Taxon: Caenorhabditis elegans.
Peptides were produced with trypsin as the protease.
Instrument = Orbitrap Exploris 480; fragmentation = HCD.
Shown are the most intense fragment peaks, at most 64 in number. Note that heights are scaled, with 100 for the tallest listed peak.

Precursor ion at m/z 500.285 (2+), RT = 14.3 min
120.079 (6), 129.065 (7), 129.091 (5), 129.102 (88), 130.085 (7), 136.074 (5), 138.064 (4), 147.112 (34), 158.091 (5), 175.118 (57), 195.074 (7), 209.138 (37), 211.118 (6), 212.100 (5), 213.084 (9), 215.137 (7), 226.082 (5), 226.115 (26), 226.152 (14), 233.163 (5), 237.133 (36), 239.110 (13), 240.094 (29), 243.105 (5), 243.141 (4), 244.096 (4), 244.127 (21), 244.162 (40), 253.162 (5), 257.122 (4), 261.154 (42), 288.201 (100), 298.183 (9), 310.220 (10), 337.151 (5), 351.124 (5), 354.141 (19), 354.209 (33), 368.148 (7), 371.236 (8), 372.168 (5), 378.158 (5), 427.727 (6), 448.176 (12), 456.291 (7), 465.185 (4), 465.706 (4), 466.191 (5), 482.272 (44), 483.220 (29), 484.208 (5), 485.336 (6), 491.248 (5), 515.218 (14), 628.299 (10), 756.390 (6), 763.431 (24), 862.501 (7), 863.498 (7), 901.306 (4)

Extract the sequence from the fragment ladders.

The precursor has m/z 500.285 and charge 2+, which gives a neutral mass of 998.555 Da.

The y-ion series, read from the C-terminus, with a start of 19.018 (water plus a proton):
y1 147.112: +128.094 = K
y2 244.162: +97.050 = P
y4 485.336: +241.174 = possibly K + L/I
y6 763.431: +278.095 = possibly D + Y, or F + M, or M + M(+15.99)
y7 862.501: +99.070 = V
From the end of the y ladder to the whole peptide (MH+): 137.06 = H

Reading the b ions from the N-terminus, with a proton (1.007) as the start:
b2 237.133: +236.126 = possibly H + V
b4 515.218: +278.085 = possibly D + Y, or M + M(+15.99)
b5 628.299: +113.081 = L/I
b6 756.390: +128.091 = K
Beyond the last b ion, up to the whole peptide (MH+, less water): 225.16 = possibly K + P

From these steps alone: HV[278.085 Da]LKPK. I and L are not distinguished.

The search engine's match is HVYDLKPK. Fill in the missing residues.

278.085 = YD (calculated 278.090)
The whole peptide comes to 998.555 Da, against 998.555 measured.

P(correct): 99%
Labelled peaks: y1-H2O+ at 129.102, y1-NH3+ at 130.085, Y immonium at 136.074, y1+ at 147.112, a2+ at 209.138, y2-H2O+ at 226.152, b2+ at 237.133, y2+ at 244.162, int(VYD) at 378.158, y4+ at 485.336, b4+ at 515.218, b5+ at 628.299, b6+ at 756.390, y6+ at 763.431, y7+ at 862.501, y7+ isotope at 863.498